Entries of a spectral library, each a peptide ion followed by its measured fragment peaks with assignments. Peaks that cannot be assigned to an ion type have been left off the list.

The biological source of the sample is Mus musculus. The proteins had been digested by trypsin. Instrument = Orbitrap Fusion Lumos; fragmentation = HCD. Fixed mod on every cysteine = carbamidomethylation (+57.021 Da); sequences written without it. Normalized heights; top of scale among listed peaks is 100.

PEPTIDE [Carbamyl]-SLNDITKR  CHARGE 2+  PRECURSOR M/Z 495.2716
131.045 5 b1
175.119 17 y1
226.118 15 b2-H2O
228.135 6 int. LN
303.214 6 y2
343.163 5 int. LND
365.200 5 y6-NH3 2+
373.711 26 y6 2+
404.262 19 y3
430.255 22 y7 2+
486.759 39 precursor-NH3 2+
517.345 23 y4
632.373 34 y5
729.392 25 y6-NH3
746.413 100 y6
859.497 14 y7
Assignment confidence: 0.90

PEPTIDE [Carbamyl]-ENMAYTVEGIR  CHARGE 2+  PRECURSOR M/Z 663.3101
136.075 4 imm Y
145.061 9 a1
173.056 37 b1
175.119 13 y1
218.095 6 int. NM-CO
246.091 6 int. NM
287.098 82 b2
345.224 19 y3
390.144 7 a3
401.110 9 b3-NH3
418.139 35 b3
472.150 6 b4-NH3
474.266 14 y4
489.175 19 b4
573.337 15 y5
674.383 54 y6
819.429 5 y7-H2O
837.446 100 y7
890.474 5 y8-H2O
908.482 88 y8
1039.527 17 y9
1153.570 17 y10
Assignment confidence: 0.90